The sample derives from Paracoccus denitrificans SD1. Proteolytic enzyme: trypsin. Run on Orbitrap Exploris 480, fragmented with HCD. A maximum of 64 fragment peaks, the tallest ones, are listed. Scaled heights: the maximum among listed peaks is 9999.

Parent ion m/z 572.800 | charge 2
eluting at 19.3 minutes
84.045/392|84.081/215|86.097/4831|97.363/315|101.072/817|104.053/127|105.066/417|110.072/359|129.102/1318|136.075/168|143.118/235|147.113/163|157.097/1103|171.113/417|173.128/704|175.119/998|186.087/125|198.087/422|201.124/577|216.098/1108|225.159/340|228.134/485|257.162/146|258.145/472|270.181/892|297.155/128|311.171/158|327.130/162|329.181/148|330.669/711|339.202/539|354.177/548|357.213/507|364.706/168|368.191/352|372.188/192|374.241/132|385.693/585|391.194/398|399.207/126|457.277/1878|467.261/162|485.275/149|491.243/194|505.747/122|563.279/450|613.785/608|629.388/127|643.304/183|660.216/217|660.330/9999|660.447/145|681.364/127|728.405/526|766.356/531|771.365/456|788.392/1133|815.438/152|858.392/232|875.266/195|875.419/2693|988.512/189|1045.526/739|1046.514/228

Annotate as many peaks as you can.
175.119 y1 +R, 391.194 y3 +SE, 563.279 y5 +AT, 660.330 y6 +P, 330.669 y6++, 788.392 y7 +Q, 875.419 y8 +S, 988.512 y9 +L, 1045.526 y10 +G, 157.097 b2 +VG, 270.181 b3 +L, 357.213 b4 +S, 485.275 b5 +Q, 643.304 y6-NH3, 771.365 y7-NH3, 385.693 y7-H2O++, 858.392 y8-NH3, 339.202 b4-H2O, 467.261 b5-H2O, 129.102 a2, 457.277 a5, 143.118 int. GL-CO, 171.113 int. GL, 173.128 int. LS-CO, 198.087 int. SQ-H2O, 201.124 int. LS, 216.098 int. SQ, 258.145 int. GLS, 297.155 int. QPA, 311.171 int. LSQ-H2O, 329.181 int. LSQ, 84.045 E-H2O immonium, 86.097 L/I immonium, 101.072 Q immonium

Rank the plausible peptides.
VGLSQPATSER
Reliability: secure

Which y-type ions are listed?
y1, y3, y5, y6, y7, y8, y9 and y10.

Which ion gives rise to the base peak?
Peak at m/z 660.330, assigned y6: the last 6 residues (PATSER), charge 1+.

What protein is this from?
Transcriptional regulator, AsnC family (Pden_1469, A1B225), residues 32 to 42.

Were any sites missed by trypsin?
No site was missed.